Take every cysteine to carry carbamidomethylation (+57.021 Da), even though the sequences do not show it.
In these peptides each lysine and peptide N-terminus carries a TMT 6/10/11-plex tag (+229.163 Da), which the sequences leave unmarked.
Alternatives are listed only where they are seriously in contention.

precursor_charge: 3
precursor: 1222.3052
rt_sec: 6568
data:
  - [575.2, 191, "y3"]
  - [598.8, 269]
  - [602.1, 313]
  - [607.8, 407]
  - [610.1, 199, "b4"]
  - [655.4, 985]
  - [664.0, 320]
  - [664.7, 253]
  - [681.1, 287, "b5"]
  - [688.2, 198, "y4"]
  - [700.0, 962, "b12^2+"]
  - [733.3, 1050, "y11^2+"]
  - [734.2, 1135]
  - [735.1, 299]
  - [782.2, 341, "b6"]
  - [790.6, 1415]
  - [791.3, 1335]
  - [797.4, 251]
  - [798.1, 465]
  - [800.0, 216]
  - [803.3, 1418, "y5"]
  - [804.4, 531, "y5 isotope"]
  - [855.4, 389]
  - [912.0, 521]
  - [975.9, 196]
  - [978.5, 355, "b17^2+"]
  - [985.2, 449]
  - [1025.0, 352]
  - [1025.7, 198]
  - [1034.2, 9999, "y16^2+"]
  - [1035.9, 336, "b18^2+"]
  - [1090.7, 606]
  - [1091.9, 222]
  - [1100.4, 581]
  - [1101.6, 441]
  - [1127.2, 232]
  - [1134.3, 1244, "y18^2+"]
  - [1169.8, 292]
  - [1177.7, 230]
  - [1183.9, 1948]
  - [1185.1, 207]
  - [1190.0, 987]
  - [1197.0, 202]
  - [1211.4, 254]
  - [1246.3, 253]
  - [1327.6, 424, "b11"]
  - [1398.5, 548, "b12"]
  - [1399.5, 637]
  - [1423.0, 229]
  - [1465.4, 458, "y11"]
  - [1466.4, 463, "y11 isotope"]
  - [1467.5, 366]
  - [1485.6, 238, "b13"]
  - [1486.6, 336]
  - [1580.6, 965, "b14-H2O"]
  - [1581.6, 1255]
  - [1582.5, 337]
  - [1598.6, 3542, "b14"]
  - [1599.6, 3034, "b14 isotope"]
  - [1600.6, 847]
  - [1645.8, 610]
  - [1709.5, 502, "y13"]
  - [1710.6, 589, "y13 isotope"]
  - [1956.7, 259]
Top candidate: VAPLATTEDSLASIPFIDEPTS(ph)PSIDLQAK
Conf.: 85%
Close rivals: VAPLATTEDSLASIPFIDEPT(ph)SPSIDLQAK (confidence 5%)
Mods: phosphorylation on S22 | Molecular formula: C155[13C]8H265N34[15N]2O56P | Calculated mass: 3663.8942 Da | Mass error: -0.1 ppm | Explained intensity: 57% | Bonds covered: 13 of 29 | Source protein: Rho GTPase-activating protein 23 (Arhgap23, Q69ZH9) | Protein positions: 529-558 | Organism: Mus musculus | Precursor neutral mass: 3663.894 Da | Residues whose order the peaks leave open: V1-L4, T7-L11, P15-I17, P20-I25, Q28-K30

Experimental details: Taxonomy: Mus musculus. Protease used: trypsin. MS2 fragmentation method: CID. Fragment tolerance: 0.5 m/z.